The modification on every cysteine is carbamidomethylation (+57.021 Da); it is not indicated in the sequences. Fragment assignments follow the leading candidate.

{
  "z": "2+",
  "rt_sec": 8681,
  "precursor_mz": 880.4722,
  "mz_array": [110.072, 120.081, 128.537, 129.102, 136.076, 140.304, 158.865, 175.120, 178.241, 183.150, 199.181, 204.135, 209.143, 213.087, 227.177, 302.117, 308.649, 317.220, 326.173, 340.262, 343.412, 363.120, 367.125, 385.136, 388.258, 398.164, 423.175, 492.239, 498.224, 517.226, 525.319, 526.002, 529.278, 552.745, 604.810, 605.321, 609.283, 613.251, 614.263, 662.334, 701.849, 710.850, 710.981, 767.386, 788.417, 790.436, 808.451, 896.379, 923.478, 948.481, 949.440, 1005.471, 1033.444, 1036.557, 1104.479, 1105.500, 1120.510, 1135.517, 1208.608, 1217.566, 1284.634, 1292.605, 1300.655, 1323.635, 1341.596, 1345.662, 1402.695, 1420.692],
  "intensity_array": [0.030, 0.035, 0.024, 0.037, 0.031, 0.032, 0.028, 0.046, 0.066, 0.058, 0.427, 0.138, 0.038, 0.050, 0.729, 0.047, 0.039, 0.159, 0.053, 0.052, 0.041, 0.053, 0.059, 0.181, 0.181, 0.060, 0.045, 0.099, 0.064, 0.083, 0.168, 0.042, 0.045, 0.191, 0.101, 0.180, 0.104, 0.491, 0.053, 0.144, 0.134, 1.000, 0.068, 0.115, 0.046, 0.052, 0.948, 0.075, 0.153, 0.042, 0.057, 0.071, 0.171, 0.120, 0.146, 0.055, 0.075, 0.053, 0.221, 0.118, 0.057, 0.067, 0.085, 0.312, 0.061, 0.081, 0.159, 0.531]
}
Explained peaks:
| m/z | ion |
|---|---|
| 204.14 | y2 |
| 317.22 | y3 |
| 388.26 | y4 |
| 525.32 | y5 |
| 808.45 | y7 |
| 923.48 | y8 |
| 1036.56 | y9 |
| 1208.61 | y11 |
| 604.81 | y11²⁺ |
| 1323.64 | y12 |
| 1420.69 | y13 |
| 710.85 | y13²⁺ |
| 767.39 | y14²⁺ |
| 227.18 | b2 |
| 340.26 | b3 |
| 129.10 | y1-H2O |
| 1402.70 | y13-H2O |
| 701.85 | y13-H2O²⁺ |
| 199.18 | a2 |
| 213.09 | int(PN[+0.9840]) |
| 326.17 | int(LPN[+0.9840]) |
| 385.14 | int(PN[+0.9840]GD) |
| 492.24 | int(PWHA) |
| 498.22 | int(PN[+0.9840]GDI) |
| 605.32 | int(PWHAL) |
| 613.25 | int(PN[+0.9840]GDID) |
| 110.07 | imm(H) |
Putative peptide: ILLPN[+0.9840]GDIDPWHALGK, probability 0.99
Chemical formula: C82H126N20O23
Calculated mass: 1758.9305 Da
Error: -0.4 ppm
Cleavages seen: 11 of 15
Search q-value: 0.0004
Protein: Putative serine protease K12H4.7 (K12H4.7, P34528)
Position in protein: 444-459
Precursor neutral mass: 1758.930 Da

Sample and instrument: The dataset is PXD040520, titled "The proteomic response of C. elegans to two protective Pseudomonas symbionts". The sample material stems from Caenorhabditis elegans. Conditions of this sample: material: whole body; genotype: wild type; treatment: Pseudomonas lurida MYb11; time: 12 h post L4 (young adult); medium: peptone-free medium plates. Protease for the digest: trypsin. Fragment spectra were generated by HCD and measured on Orbitrap Fusion Lumos.